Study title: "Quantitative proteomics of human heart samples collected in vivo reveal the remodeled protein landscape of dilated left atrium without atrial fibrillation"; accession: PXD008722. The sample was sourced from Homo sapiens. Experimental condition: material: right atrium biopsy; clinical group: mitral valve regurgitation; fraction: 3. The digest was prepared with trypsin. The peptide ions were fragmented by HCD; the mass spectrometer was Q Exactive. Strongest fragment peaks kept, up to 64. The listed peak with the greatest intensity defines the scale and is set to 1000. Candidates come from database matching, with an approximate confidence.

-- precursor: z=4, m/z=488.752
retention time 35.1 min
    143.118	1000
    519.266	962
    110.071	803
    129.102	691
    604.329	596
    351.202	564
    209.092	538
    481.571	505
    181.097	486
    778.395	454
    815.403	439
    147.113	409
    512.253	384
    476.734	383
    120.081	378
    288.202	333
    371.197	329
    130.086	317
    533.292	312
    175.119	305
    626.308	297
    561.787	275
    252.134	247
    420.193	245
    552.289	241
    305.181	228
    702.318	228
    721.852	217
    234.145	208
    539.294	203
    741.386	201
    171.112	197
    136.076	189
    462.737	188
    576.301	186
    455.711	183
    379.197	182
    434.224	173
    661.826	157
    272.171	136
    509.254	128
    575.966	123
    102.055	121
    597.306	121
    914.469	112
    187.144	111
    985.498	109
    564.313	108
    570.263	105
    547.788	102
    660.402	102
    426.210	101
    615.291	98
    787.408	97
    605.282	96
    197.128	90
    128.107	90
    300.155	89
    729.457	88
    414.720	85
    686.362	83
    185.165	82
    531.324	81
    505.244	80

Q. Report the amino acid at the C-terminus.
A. K (lysine).

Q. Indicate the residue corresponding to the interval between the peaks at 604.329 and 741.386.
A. With a residue mass of 137.059, histidine (H) matches the gap of 137.057.

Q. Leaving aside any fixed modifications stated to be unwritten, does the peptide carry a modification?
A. None.

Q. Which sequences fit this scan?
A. EPAVIGRPDFEHAVEASK [secure, 99%]

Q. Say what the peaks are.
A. y1 +K = 147.113, y2 +S = 234.145, y3 +A = 305.181, y4 +E = 434.224, y5 +V = 533.292, y6 +A = 604.329, y7 +H = 741.386, y7^2+ = 371.197, y9^2+ +FE = 509.254, y11^2+ +PD = 615.291, y13^2+ +GR = 721.852, y13^3+ = 481.571, y14^2+ +I = 778.395, y14^3+ = 519.266, y15^3+ +V = 552.289, y16^3+ +A = 575.966, y1-H2O = 129.102, y1-NH3 = 130.086, b2-H2O = 209.092, b4-H2O = 379.197, b11-H2O^2+ = 597.306, b15-H2O^2+ = 815.403, a1 = 102.055, internal AV-CO = 143.118, internal AV = 171.112, internal AVE = 300.155, internal GRPD = 426.210, immonium H = 110.071, immonium F = 120.081, y16^3+ isotope = 576.301

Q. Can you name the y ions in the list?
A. y1, y2, y3, y4, y5, y6, y7, y9, y11, y13, y14, y15 and y16.

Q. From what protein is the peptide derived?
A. Nebulette (NEBL, O76041), residues 207 to 224.

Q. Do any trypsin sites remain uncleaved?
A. No missed sites.

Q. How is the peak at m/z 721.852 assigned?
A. The ion y13^2+ accounts for m/z 721.852: the last 13 residues (GRPDFEHAVEASK), charge 2+.